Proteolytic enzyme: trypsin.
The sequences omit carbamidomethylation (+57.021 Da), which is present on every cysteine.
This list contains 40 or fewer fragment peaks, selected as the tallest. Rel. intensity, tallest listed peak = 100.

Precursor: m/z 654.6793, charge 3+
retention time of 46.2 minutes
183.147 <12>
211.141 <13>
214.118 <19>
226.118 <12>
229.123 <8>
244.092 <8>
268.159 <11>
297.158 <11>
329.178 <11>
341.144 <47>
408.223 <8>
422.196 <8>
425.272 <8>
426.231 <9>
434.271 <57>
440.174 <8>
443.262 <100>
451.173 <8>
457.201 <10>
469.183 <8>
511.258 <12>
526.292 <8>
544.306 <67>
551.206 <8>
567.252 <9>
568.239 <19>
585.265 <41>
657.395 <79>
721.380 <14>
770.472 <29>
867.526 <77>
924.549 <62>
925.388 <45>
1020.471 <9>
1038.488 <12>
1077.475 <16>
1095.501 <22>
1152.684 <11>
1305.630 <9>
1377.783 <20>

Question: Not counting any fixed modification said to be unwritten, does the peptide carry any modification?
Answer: None.

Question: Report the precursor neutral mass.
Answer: 1961.016 Da, from (m/z − 1.00728) × 3.

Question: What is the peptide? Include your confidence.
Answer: VNAGDQPGADLGPLITPQAK
Estimated confidence: 99%

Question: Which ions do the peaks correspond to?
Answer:
- b2, 214.118
- QP internal, 226.118
- DQ internal, 244.092
- PQA internal, 297.158
- y3-NH3, 329.178
- DQP internal, 341.144
- PLIT internal, 425.272
- y4-NH3, 426.231
- y8 2+, 434.271
- b5-NH3, 440.174
- y4, 443.262
- b5, 457.201
- y5-H2O, 526.292
- y5, 544.306
- b6-H2O, 567.252
- b6-NH3, 568.239
- b6, 585.265
- y6, 657.395
- y7, 770.472
- y8, 867.526
- y9, 924.549
- b10, 925.388
- b11-H2O, 1020.471
- b11, 1038.488
- b12-H2O, 1077.475
- b12, 1095.501
- y11, 1152.684
- b14, 1305.630
- y14, 1377.783

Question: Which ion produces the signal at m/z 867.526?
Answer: m/z 867.526 represents y8, namely the last 8 residues (PLITPQAK), charge 1+.

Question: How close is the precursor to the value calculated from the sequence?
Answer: By calculation the m/z is 654.6812, which means an error of -2.9 ppm.